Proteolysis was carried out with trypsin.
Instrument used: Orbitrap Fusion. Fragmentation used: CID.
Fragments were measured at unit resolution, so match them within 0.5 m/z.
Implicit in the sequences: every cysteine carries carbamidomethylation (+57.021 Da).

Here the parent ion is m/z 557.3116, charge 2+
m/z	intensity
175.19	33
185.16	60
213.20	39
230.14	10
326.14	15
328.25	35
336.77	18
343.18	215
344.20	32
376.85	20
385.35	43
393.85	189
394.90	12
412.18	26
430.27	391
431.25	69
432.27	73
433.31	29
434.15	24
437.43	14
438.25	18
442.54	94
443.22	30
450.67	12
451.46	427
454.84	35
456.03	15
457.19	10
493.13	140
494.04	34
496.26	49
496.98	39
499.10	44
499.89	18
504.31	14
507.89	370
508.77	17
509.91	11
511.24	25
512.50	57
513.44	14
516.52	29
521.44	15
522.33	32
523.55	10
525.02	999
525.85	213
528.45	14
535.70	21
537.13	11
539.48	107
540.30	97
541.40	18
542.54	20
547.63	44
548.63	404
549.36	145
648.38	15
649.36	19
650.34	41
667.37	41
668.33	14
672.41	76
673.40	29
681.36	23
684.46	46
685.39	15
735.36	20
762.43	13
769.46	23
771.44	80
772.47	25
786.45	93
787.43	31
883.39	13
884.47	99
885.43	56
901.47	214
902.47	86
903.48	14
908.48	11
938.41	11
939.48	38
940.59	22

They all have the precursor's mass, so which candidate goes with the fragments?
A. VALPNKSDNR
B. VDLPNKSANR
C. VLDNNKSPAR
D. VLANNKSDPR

Choice C, VLDNNKSPAR. How many b and y ions does each candidate match? 3 for A, 9 for B, 16 for C and 7 for D.

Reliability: 99%
Assigned peaks: 175.19 is y1 | 185.16 is a2 | 213.20 is b2 | 328.25 is b3 | 343.18 is y3 | 393.85 is y7++ | 412.18 is y4-H2O | 430.27 is y4 | 431.25 is y4 iso1 | 451.46 is y8++ | 507.89 is y9++ | 548.63 is prec-H2O++ | 667.37 is b6-NH3 | 668.33 is b6-NH3 iso1 | 672.41 is y6 | 673.40 is y6 iso1 | 684.46 is b6 | 685.39 is b6 iso1 | 769.46 is y7-NH3 | 771.44 is b7 | 772.47 is b7 iso1 | 786.45 is y7 | 787.43 is y7 iso1 | 884.47 is y8-NH3 | 885.43 is y8-NH3 iso1 | 901.47 is y8 | 902.47 is y8 iso1 | 939.48 is b9 | 940.59 is b9 iso1